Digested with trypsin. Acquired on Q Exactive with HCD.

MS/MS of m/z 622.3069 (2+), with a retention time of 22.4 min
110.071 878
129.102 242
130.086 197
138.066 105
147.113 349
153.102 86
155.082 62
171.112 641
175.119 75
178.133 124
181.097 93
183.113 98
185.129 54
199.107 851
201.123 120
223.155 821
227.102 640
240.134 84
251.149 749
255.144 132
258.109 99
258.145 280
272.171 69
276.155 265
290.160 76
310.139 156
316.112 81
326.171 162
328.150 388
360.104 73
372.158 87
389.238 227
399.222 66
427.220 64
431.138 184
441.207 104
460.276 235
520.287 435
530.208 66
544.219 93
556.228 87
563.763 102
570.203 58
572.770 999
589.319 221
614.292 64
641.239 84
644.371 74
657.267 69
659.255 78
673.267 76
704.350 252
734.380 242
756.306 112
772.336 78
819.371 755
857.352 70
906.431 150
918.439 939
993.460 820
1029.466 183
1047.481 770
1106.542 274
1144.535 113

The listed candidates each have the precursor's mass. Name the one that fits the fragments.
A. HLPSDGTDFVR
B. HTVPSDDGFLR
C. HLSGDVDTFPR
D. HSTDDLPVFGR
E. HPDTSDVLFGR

The answer is HLSGDVDTFPR, option C.

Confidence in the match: 0.99
Peak annotations:
- Imm-H, 110.071
- y1, 175.119
- a2, 223.155
- internal LSG-H2O, 240.134
- b2, 251.149
- y2-NH3, 255.144
- internal LSG, 258.145
- y2, 272.171
- y4, 520.287
- y6, 734.380
- y8, 906.431
- y9, 993.460
- y10, 1106.542